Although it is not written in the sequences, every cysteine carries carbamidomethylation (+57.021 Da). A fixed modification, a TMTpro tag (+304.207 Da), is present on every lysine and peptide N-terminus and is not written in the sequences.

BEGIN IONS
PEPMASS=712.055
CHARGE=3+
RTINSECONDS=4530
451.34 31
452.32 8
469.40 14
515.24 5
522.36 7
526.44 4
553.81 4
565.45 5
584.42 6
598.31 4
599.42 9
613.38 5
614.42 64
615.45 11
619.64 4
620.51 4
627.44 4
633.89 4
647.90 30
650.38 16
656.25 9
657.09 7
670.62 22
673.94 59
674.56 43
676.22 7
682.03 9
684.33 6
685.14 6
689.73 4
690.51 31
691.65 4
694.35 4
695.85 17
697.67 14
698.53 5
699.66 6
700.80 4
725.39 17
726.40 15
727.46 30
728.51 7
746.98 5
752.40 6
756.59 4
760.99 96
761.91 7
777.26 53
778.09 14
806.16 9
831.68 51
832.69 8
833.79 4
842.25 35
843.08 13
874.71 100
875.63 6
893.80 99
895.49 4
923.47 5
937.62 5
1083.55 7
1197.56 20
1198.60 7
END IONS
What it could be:
1. ELDNFCNPIIYK - high
PTMs: only the fixed ones
Formula: C85[13C]14H154N18[15N]4O27S
Monoisotopic mass: 2133.1426 Da
Intensity explained: 34%
Bonds covered: 7 of 11
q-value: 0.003
Organism: Homo sapiens
Residues the ladder does not order: E1-F5
Assigned peaks:
ion	m/z
y1	451.34
y1 isotope	452.32
y5(2+)	469.40
y6(2+)	526.44
b7(2+)	599.42
y2	614.42
y2 isotope	615.45
b8(2+)	647.90
y3	727.46
y3 isotope	728.51
b10(2+)	760.99
b11(2+) or y11-H2O(2+)	842.25
b5	923.47
y5	937.62
b6	1083.55
b7	1197.56
b7 isotope	1198.60

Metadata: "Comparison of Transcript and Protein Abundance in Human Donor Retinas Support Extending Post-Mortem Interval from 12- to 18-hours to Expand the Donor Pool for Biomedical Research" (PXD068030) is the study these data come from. The sample was sourced from Homo sapiens. The sample: material: retina (macular punch inferior to fovea); mixed in multiplex: post-mortem interval 12 h and 18 h, 7 donors; fraction: high pH fraction 29% acetonitrile. Peptides were generated by digestion with trypsin. Spectra were acquired by CID fragmentation; the instrument was Orbitrap Eclipse. Fragment m/z values are accurate only to about 0.5.